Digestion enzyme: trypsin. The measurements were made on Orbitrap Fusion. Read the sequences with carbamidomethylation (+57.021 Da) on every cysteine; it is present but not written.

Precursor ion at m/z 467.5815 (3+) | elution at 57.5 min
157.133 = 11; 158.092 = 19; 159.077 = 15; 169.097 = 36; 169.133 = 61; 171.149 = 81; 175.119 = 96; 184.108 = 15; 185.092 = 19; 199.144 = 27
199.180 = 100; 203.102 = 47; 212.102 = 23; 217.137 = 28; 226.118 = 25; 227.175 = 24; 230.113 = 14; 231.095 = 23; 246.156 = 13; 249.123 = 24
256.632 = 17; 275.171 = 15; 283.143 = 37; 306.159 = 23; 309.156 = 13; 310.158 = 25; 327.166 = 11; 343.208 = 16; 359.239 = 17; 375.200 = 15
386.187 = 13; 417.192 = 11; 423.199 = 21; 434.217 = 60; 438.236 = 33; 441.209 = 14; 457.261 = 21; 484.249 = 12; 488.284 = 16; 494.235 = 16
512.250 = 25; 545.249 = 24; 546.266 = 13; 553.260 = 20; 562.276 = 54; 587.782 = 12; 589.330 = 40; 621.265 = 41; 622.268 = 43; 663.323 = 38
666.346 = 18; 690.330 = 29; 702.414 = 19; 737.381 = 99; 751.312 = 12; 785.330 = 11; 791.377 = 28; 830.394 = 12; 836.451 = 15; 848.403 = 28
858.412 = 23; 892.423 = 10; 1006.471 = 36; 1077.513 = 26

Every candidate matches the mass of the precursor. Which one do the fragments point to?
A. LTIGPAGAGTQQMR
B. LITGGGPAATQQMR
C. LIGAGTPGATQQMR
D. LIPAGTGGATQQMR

D. Matching b and y ions: 7 for A, 7 for B, 8 for C and 11 for D.

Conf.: secure
Fragment ions: y1-17 at 158.092 | y1 at 175.119 | a2 at 199.180 | int. AGT-18 at 212.102 | int. PAG at 226.118 | b2 at 227.175 | int. AGT at 230.113 | y2 at 306.159 | int. PAGT at 327.166 | y3-17 at 417.192 | y3 at 434.217 | int. PAGTGG at 441.209 | y4-17 at 545.249 | y4 at 562.276 | y12^2+ at 587.782 | y5 at 663.323 | y7 at 791.377 | y8-18 at 830.394 | y8 at 848.403 | y10 at 1006.471 | y11 at 1077.513
Probably mixed in: VVAIDYGAK, 2+, precursor 468.26. Ions: b2 at 199.144 | y3 at 275.171 | y4 at 438.236 | y5 at 553.260 | y6 at 666.346 | y7 at 737.381 | y8 at 836.451